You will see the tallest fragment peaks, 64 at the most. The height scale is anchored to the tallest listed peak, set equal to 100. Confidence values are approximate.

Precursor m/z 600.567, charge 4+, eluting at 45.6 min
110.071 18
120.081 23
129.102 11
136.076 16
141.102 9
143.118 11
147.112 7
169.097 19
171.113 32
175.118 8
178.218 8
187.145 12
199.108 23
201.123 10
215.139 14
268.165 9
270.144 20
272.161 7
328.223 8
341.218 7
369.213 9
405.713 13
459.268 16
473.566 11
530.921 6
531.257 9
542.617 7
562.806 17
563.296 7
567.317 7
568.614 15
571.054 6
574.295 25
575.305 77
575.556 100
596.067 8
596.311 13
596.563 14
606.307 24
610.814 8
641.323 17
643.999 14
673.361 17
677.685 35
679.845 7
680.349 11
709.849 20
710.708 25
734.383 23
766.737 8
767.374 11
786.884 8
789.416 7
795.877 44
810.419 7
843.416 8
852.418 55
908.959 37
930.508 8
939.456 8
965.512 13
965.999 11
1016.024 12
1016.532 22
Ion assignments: y1 +R (175.118), y4 +NGI (459.268), y5 +D (574.295), y6 +V (673.361), y7 +H (810.419), y7^2 (405.713), y8 +E (939.456), y11^2 +GWV (641.323), y12^2 +H (709.849), y12^3 (473.566), y13^2 +D (767.374), y14^2 +G (795.877), y14^3 (530.921), y15^2 +L (852.418), y15^3 (568.614), y16^2 +L (908.959), y16^3 (606.307), y17^2 +L (965.512), y17^3 (643.999), y18^2 +T (1016.024), y18^3 (677.685), y19^3 +V (710.708), y20^3 +A (734.383), y21^3 +P (766.737), y21^4 (575.305), b2 +TP (199.108), b3 +A (270.144), b4 +V (369.213), y15-H2O^2 (843.416), a2 (171.113), a4 (341.218), p-H2O^4 (596.067), p-NH3^4 (596.311), PA-CO internal (141.102), PA internal (169.097), TL-CO internal (187.145), VT internal (201.123), TL internal (215.139), PAV internal (268.165), AVT internal (272.161), TLL internal (328.223), imm. H (110.071), y14^3 13C (531.257), y21^4 13C (575.556), p-NH3^4 13C (596.563), y17^2 13C (965.999), y18^2 13C (1016.532)
Proposed sequence: TPAVTLLLGDHGWVEHVDNGIR (confident)
Chemical formula: C107H167N31O32; Calculated monoisotopic mass: 2398.2393 Da; Share of listed intensity explained: 84%; Backbone bonds with an ion: 17 of 21; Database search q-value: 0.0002

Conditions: Conditions of this sample: run type: standard; material: synthetic tryptic peptide pool. Instrument used: Orbitrap Fusion ETD. Fragmentation used: HCD. No biological sample was used; the peptides were synthesised.